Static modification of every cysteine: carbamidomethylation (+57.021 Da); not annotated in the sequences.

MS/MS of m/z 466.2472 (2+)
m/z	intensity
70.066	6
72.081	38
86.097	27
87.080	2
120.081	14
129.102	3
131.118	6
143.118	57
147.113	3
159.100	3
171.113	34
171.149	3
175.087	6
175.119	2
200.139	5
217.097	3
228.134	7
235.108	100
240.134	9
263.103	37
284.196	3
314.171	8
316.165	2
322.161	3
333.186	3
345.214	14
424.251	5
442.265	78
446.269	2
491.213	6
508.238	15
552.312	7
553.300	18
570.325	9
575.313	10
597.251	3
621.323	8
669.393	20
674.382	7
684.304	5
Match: DFVQPPTK [0.99]
Mods: none; Matched intensity: 62%; Source protein: Kininogen-1 (KNG1, P01042); Protein positions: 255-262; Taxon: Homo sapiens; Measured neutral mass: 930.480 Da
Peak labels: 147.113 y1, 345.214 y3, 442.265 y4, 570.325 y5, 669.393 y6, 263.103 b2, 129.102 y1-H2O, 424.251 y4-H2O, 552.312 y5-H2O, 553.300 y5-NH3, 235.108 a2, 200.139 VQ-CO internal, 228.134 VQ internal, 70.066 imm P, 72.081 imm V, 120.081 imm F

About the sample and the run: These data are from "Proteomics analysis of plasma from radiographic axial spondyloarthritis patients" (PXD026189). The sample was taken from Homo sapiens. Conditions of this sample: material: depleted plasma; treatment: adalimumab; clinical group: axial spondyloarthritis, non-responder. The digesting enzyme was trypsin. The instrument in this experiment was Q Exactive HF.